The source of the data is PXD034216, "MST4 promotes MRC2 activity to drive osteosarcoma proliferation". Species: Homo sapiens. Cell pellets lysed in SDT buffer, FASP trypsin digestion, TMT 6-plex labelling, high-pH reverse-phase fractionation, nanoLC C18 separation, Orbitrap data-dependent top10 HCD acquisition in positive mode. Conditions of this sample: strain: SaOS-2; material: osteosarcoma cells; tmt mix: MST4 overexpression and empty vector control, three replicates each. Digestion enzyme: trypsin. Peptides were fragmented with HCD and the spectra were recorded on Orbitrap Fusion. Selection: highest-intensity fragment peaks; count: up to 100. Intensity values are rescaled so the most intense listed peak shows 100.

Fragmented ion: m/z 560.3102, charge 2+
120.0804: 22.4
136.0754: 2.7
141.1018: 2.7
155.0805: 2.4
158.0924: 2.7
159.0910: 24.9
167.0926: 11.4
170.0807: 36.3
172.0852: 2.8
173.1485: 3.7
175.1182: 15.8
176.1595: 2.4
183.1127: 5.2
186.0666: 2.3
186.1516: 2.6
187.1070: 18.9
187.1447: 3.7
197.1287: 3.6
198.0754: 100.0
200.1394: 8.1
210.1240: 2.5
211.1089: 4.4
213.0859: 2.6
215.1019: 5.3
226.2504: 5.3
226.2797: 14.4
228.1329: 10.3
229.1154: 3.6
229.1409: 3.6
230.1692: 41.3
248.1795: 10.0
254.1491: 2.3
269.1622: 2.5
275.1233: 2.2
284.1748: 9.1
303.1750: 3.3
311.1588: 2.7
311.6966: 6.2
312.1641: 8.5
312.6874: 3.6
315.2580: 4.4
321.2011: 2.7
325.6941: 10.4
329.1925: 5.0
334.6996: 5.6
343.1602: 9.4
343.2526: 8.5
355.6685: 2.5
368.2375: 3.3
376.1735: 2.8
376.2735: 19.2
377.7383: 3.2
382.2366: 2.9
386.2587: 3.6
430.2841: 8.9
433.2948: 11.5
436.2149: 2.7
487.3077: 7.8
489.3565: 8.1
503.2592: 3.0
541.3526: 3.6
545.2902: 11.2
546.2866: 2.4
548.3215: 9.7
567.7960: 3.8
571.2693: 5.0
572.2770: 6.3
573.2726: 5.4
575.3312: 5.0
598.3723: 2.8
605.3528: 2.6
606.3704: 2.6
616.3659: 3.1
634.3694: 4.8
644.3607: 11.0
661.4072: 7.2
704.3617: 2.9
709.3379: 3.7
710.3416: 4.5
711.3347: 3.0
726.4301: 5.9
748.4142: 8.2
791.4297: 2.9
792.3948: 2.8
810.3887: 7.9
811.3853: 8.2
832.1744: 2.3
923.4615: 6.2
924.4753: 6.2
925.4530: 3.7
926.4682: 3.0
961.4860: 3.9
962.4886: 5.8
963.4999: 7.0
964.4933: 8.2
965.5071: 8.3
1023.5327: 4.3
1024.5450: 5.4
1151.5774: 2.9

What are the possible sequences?
- [TMT6plex]-WEVFPGR	probable

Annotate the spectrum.
immonium F 120.0804; y1-NH3 158.0924; immonium W 159.0910; y1 175.1182; cleaved tag 230.1692; y3-NH3 312.1641; y3 329.1925; b2 545.2902; y5 575.3312; a3 616.3659; b3 644.3607; y6 704.3617; b4 791.4297

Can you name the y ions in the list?
y1, y3, y5 and y6.

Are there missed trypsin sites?
None.